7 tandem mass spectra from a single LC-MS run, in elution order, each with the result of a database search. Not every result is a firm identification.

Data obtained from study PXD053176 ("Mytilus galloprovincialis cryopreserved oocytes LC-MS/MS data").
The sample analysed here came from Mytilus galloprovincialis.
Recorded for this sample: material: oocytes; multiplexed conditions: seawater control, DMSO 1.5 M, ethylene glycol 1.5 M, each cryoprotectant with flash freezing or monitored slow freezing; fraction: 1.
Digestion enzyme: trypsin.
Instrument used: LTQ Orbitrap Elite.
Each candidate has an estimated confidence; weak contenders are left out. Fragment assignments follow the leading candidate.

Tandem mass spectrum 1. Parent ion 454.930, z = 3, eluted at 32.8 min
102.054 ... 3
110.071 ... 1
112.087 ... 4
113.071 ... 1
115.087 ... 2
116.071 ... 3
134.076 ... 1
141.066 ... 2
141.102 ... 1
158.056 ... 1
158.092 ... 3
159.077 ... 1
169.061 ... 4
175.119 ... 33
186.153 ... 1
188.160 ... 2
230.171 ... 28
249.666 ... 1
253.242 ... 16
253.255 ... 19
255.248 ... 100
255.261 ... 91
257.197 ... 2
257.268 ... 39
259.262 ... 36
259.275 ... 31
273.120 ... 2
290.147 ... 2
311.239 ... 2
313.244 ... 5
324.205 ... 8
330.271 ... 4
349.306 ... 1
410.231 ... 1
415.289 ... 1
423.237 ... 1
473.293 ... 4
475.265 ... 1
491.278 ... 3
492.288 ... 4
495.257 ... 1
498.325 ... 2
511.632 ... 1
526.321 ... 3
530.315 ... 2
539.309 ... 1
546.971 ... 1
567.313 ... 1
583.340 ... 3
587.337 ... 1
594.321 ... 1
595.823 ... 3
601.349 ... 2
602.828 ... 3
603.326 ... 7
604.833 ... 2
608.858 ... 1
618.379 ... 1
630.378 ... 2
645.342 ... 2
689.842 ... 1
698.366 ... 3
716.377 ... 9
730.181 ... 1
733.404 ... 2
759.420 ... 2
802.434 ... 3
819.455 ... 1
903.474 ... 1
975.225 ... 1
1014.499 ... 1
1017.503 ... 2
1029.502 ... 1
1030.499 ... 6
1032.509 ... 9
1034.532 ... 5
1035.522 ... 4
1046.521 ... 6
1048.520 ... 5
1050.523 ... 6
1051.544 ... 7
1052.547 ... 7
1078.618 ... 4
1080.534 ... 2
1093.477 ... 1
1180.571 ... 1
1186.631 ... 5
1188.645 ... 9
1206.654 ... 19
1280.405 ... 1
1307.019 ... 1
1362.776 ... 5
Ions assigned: y1 (175.119), cleaved tag (230.171), b5 (716.377), b7 (1188.645), y3^2 (324.205), precursor (1362.776), R-NH3 immonium (112.087), b2-H2O (169.061), a1 (102.054), b3-H2O (526.321), y5-NH3 (802.434), y1-NH3 (158.092), b5-H2O (698.366), b4-H2O (583.340), y2-NH3 (273.120), y2 (290.147), y3-NH3 (630.378), b4 (601.349), a2 (159.077), y5 (819.455), y5^2 (410.231), y7-NH3^2 (608.858)
Top candidate: EGK(tmt)GDK(tmt)DR
Probability: 80%
Other candidates: n/a
Observed mass: 1361.768 Da

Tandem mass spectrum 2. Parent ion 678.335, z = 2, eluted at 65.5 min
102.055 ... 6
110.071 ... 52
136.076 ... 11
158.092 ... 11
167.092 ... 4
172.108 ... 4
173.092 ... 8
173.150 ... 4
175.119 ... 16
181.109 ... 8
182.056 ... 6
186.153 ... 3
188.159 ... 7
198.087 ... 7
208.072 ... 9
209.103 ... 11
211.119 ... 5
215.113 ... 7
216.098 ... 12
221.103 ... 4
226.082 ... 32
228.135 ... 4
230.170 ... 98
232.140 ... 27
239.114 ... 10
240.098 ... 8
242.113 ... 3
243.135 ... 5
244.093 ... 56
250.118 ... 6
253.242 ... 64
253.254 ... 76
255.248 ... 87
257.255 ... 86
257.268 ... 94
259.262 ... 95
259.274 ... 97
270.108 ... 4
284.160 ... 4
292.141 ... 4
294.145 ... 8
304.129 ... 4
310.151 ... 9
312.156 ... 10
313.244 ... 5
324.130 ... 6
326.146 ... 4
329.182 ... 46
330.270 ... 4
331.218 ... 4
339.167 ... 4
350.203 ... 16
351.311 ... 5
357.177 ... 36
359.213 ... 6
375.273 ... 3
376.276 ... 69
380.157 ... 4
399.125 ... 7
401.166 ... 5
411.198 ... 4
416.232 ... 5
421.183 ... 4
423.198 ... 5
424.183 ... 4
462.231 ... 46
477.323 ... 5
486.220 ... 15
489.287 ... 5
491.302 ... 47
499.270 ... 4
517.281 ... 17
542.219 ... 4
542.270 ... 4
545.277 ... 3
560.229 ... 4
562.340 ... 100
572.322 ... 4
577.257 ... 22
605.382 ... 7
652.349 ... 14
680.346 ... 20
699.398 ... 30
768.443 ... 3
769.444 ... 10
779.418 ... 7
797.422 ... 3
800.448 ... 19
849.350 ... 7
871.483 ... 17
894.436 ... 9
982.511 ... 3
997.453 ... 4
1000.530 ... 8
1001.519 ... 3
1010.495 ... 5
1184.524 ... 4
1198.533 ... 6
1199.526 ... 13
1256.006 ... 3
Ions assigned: cleaved tag (230.170), y4 (462.231), y2 (232.140), y5 (577.257), b4 (680.346), b3 (517.281), y1 (175.119), a4 (652.349), y1-NH3 (158.092), Y immonium (136.076), b6 (894.436), b5 (779.418), y2-NH3 (215.113), b1 (359.213), E immonium (102.055), a3 (489.287), b2 (416.232), a1 (331.218), y9 (997.453), b3-H2O (499.270), y7-H2O^2 (411.198), y5-NH3 (560.229)
Top candidate: (tmt)-EGTYVN(deam)TEGR
Probability: 90%
Other candidates: n/a
Observed mass: 1354.655 Da

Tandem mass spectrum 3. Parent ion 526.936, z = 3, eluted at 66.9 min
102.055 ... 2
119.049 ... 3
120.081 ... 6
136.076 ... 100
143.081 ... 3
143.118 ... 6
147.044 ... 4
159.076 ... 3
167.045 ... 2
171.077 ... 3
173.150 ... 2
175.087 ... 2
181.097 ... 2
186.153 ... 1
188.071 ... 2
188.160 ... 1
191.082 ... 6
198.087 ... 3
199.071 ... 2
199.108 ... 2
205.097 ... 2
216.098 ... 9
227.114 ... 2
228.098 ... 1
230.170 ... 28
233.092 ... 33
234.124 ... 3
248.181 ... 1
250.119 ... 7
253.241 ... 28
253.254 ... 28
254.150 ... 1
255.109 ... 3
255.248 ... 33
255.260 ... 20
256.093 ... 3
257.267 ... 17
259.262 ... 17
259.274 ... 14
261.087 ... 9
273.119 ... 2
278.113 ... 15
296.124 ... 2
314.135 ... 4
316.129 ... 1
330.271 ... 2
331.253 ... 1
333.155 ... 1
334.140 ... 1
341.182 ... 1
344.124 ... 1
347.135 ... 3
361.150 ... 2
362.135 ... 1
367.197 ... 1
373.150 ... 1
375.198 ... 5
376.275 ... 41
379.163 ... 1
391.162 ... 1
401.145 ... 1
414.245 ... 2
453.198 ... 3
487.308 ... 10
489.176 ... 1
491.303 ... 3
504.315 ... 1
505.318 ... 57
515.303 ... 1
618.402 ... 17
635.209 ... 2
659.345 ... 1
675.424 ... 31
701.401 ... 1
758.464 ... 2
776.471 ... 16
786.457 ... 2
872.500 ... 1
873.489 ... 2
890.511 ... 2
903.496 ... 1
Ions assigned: y1 (376.275), cleaved tag (230.170), F immonium (120.081), y2 (491.303), a2 (234.124), E immonium (102.055), b3 (391.162), b3-H2O (373.150), y9^2 (659.345), y6 (903.496)
Top candidate: NFEERPTDVDK(tmt)
Probability: 65%
Other candidates: n/a
Observed mass: 1577.786 Da

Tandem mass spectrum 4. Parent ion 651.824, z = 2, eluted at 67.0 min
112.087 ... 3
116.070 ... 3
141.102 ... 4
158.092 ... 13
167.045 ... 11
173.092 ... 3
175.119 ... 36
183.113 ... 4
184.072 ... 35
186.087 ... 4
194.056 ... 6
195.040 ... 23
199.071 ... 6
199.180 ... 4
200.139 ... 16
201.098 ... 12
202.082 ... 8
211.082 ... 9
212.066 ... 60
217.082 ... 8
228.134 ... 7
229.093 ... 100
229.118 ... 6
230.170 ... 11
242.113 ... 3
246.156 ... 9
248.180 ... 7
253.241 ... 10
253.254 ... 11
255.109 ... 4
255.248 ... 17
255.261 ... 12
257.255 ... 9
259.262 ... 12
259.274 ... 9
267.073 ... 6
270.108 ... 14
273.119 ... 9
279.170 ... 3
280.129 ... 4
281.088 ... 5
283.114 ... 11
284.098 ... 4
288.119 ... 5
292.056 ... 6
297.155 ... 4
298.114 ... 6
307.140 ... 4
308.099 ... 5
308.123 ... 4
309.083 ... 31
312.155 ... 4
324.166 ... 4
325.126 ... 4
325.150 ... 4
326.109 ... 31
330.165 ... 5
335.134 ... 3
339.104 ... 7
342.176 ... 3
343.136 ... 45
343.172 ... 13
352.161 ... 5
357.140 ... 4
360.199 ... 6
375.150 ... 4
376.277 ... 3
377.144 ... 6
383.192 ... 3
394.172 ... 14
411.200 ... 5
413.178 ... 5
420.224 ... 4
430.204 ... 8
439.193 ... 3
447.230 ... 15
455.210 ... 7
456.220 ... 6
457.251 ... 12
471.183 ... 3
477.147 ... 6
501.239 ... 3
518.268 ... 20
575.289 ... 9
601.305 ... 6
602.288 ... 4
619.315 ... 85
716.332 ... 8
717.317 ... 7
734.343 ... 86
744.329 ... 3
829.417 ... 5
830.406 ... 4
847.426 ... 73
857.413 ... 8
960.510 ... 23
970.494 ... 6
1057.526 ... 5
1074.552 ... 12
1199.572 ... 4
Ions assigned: b2 (229.093), y7 (734.343), y6 (619.315), y8 (847.426), b2-NH3 (212.066), b3 (343.136), y1 (175.119), SN-H2O internal (184.072), b3-NH3 (326.109), y9 (960.510), y5 (518.268), NL-CO internal (200.139), y4 (447.230), DTA-H2O internal (270.108), y3-NH3 (343.172), y1-NH3 (158.092), a2 (201.098), y10 (1074.552), b2-H2O (211.082), ASN internal (273.119), y2 (246.156), SN internal (202.082), y7-H2O (716.332), y4-NH3 (430.204), DT internal (217.082), y7-NH3 (717.317), NL internal (228.134), b4 (456.220), y6-H2O (601.305), ID internal (229.118), DT-H2O internal (199.071), y3 (360.199), DTA internal (288.119), y8-H2O (829.417), IDT internal (330.165), y10-NH3 (1057.526), ASN-H2O internal (255.109), DTAS internal (375.150), NA internal (186.087), y8-NH3 (830.406), IDT-H2O internal (312.155), b3-H2O (325.126), y6-NH3 (602.288), b4-NH3 (439.193), R-NH3 immonium (112.087), TA internal (173.092), NNL internal (342.176), y5-NH3 (501.239)
Top candidate: NNNLIDTASNAR
Probability: 99%
Other candidates: n/a
Observed mass: 1301.633 Da

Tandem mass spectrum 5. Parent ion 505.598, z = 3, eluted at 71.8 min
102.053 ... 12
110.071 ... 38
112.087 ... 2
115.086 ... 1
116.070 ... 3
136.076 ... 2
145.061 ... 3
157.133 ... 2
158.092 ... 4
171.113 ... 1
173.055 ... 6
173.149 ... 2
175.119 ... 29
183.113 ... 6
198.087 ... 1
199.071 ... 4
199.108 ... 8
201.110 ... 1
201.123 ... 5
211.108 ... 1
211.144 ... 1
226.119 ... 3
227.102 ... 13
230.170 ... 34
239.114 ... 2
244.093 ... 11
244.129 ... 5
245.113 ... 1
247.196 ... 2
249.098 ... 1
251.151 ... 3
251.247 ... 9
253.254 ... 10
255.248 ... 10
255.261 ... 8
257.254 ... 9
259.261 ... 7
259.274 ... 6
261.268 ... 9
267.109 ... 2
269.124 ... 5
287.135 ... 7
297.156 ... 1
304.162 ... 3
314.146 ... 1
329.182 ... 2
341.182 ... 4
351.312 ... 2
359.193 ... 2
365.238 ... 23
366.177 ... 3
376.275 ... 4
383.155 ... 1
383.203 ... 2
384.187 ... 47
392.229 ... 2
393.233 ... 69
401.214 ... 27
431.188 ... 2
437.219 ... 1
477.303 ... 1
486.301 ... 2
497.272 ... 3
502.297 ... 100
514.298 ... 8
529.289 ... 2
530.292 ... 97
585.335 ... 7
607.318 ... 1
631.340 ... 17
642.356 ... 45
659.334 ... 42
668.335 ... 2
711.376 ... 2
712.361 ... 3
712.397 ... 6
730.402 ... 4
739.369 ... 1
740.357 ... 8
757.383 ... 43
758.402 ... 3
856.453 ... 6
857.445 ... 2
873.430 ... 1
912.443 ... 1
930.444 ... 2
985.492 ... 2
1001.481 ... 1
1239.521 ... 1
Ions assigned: a2 (502.297), b2 (530.292), b1 (393.233), y3-NH3 (384.187), y6 (642.356), y7 (757.383), b3 (659.334), H immonium (110.071), cleaved tag (230.170), y1 (175.119), y3 (401.214), a1 (365.238), a3 (631.340), PE internal (227.102), N(deam)GA internal (244.093), PE-CO internal (199.108), y7-NH3 (740.357), y4 (514.298), y5 (585.335), y2-NH3 (287.135), N(deam)G internal (173.055), y8 (856.453), y1-NH3 (158.092), HEV internal (366.177), y4-NH3 (497.272), y2 (304.162), b4 (758.402), N(deam)G-CO internal (145.061), y9 (985.492), HE internal (267.109), b6 (930.444), Y immonium (136.076), HE-CO internal (239.114), y3-H2O (383.203), R-NH3 immonium (112.087), HE-H2O internal (249.098), b5 (873.430), b6-H2O (912.443), y3^2 (201.110), y7-H2O (739.369), LP internal (211.144), b5^2 (437.219), b7 (1001.481)
Top candidate: (tmt)-YHEVN(deam)GALPER
Probability: 99%
Other candidates: n/a
Observed mass: 1513.772 Da

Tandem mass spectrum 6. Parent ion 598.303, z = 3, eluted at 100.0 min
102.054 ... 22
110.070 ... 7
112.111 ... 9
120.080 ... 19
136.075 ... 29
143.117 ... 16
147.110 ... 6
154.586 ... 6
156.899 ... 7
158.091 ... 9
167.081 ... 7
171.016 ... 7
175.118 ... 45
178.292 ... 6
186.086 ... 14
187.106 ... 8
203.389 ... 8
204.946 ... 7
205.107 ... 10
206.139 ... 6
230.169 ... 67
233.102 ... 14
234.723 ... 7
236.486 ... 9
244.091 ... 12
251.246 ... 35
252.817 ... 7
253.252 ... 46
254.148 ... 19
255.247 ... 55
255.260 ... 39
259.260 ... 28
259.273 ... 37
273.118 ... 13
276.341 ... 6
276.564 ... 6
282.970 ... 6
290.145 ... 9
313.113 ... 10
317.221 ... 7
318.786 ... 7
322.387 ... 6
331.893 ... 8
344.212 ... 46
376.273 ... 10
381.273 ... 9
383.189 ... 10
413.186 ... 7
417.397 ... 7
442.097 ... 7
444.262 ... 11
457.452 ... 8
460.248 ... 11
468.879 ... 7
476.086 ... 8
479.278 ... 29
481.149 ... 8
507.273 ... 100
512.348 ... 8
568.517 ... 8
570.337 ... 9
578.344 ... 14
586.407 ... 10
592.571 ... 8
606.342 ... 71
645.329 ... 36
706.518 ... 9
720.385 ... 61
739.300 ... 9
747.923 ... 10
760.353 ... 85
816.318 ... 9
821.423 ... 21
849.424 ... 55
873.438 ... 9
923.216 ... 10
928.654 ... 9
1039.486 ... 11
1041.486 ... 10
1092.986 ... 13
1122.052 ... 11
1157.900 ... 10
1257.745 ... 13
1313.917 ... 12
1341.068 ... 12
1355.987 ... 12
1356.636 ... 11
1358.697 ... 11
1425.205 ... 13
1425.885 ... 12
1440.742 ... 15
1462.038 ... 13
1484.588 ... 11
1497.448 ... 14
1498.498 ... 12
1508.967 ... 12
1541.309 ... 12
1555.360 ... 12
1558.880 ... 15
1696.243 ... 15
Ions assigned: b2 (507.273), y7 (760.353), b3 (606.342), cleaved tag (230.169), b4 (720.385), b5 (849.424), b1 (344.212), y1 (175.118), y6 (645.329), a2 (479.278), Y immonium (136.075), E immonium (102.054), a3 (578.344), y2-NH3 (273.118), y4 (460.248), y1-NH3 (158.091), y2 (290.145), y8 (873.438)
Top candidate: (tmt)-NYVNEAIN(deam)GQGIDR
Probability: 90%
Other candidates: n/a
Observed mass: 1791.887 Da

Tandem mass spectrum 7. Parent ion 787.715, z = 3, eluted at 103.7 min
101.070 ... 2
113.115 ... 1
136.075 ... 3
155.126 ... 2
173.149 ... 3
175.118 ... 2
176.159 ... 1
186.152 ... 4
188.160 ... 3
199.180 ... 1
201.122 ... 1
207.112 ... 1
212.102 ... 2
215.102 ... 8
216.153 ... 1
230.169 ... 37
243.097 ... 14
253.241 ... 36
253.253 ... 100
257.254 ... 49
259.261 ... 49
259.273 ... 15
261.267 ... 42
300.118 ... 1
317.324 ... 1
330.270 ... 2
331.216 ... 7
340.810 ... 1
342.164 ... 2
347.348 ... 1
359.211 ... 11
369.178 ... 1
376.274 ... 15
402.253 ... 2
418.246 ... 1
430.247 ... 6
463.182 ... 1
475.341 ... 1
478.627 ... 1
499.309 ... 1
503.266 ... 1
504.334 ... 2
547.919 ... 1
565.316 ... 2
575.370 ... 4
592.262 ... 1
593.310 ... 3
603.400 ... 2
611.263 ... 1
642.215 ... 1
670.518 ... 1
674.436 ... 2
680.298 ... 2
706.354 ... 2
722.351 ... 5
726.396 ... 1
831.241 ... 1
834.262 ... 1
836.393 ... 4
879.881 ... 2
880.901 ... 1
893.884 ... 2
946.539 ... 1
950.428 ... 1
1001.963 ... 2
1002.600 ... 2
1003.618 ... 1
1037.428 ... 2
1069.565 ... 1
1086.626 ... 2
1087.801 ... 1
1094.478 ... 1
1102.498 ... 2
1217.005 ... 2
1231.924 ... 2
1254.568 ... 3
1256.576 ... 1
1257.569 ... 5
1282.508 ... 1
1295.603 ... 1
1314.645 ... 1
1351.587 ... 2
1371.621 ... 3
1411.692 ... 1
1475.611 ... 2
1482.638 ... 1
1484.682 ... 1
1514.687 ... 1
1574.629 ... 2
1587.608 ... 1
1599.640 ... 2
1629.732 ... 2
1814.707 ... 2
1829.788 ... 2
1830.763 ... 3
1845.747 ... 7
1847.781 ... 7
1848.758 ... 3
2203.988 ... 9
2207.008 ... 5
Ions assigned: cleaved tag (230.169), y1 (376.274), b1 (359.211), a1 (331.216), b2 (430.247), b4 (722.351), y3 (575.370), b5 (836.393), b3 (593.310), Y immonium (136.075), a2 (402.253), a3 (565.316), y15^2 (1001.963), y2 (504.334), Q immonium (101.070), y10^2 (706.354), y7 (1069.565), y9 (1314.645), y10 (1411.692), b6 (950.428), y4 (726.396)
Top candidate: (tmt)-EAYENNPNMTLEEAQK(tmt) with a sodium ion in place of a proton (+21.982 Da) (unlocalised)
Probability: 40%
Other candidates: n/a
Observed mass: 2360.123 Da